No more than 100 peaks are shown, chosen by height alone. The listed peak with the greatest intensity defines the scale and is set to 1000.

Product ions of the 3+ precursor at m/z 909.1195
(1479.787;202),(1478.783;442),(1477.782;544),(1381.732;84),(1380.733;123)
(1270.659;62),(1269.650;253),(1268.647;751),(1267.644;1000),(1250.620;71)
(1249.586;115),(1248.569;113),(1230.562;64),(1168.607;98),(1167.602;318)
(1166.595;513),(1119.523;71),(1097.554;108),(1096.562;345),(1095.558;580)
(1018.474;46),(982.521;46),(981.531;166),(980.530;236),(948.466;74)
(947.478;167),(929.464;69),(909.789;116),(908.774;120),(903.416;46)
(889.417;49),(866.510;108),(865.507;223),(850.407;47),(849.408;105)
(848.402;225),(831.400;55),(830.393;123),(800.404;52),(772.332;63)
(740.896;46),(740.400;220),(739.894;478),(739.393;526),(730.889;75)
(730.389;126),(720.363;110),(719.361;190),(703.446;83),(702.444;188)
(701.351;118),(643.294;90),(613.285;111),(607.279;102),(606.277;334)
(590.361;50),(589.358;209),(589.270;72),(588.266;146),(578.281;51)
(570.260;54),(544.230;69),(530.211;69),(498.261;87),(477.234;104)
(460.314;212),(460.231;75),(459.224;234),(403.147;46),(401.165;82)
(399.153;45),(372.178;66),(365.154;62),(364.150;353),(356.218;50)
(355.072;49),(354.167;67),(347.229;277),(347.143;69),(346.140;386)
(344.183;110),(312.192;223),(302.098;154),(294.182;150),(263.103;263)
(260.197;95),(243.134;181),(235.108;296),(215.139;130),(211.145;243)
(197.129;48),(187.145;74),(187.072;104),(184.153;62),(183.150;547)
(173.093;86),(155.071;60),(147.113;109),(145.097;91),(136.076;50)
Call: DFTLELEVDGEPITADDYLELSLK 0.99
Elemental formula: C122H189N25O45
Explained intensity: 92%
Backbone bonds with an ion: 21 of 23
Protein match: Guanylate-binding protein 2 (GBP2, P32456)
Organism: Homo sapiens
Neutral mass: 2724.337 Da
Residues whose order the peaks leave open: D1-F2, D9-G10
Fragment assignments:
m/z 1267.644: y_11
m/z 1268.647: y_11+i
m/z 1095.558: y_9
m/z 183.150: int(PI-28)
m/z 1477.782: y_13
m/z 739.393: y_13^2
m/z 1166.595: y_10
m/z 739.894: y_13^2+i
m/z 1478.783: y_13+i
m/z 346.140: b_3-18
m/z 364.150: b_3
m/z 1096.562: y_9+i
m/z 606.277: b_5
m/z 1167.602: y_10+i
m/z 235.108: a_2
m/z 347.229: y_3
m/z 263.103: b_2
m/z 1269.650: y_11+2i
m/z 211.145: int(PI)
m/z 980.530: y_8
m/z 459.224: b_4-18
m/z 848.402: b_7
m/z 312.192: int(PIT)
m/z 865.507: y_7
m/z 740.400: y_13^2+2i
m/z 460.314: y_4
m/z 589.358: y_5
m/z 1479.787: y_13+2i
m/z 719.361: b_6
m/z 702.444: y_6
m/z 243.134: int(LE)
m/z 947.478: b_8
m/z 981.531: y_8+i
m/z 302.098: int(DGE)
m/z 294.182: int(PIT-18)
m/z 588.266: b_5-18
m/z 215.139: int(TL)
m/z 730.389: y_13-18^2
m/z 1380.733: y_12
m/z 830.393: b_7-18
m/z 701.351: b_6-18
m/z 1248.569: b_11
m/z 613.285: int(PITADD)
m/z 720.363: b_6+i
m/z 344.183: int(TLE)
m/z 147.113: y_1
m/z 866.510: y_7+i
m/z 849.408: b_7+i
m/z 187.072: int(GE)
m/z 477.234: b_4
m/z 607.279: b_5+i
m/z 1168.607: y_10+2i
m/z 260.197: y_2
m/z 145.097: int(TA-28)
m/z 173.093: int(TA)
m/z 1381.732: y_12+i
m/z 703.446: y_6+i
m/z 401.165: int(EVDG)
m/z 460.231: b_4-18+i
m/z 730.889: y_13-18^2+i
m/z 187.145: int(TL-28)
m/z 589.270: b_5-18+i
m/z 1119.523: b_10
m/z 1250.620: y_11-17
m/z 347.143: b_3-18+i
m/z 929.464: b_8-18
m/z 354.167: int(ELE-18)
m/z 372.178: int(ELE)
m/z 1230.562: b_11-18
m/z 365.154: b_3+i
m/z 1270.659: y_11+3i
m/z 184.153: int(PI-28)+i
m/z 831.400: b_7-18+i
m/z 578.281: a_5
m/z 136.076: imm(Y)
m/z 590.361: y_5+i
m/z 356.218: int(LEL)
m/z 197.129: int(TL-18)
m/z 850.407: b_7+2i
m/z 403.147: int(TADD)
m/z 740.896: y_13^2+3i
m/z 399.153: int(DGEP)

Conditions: Species: Homo sapiens. The protein sample was treated with trypsin for digestion. How were the ions fragmented? By HCD.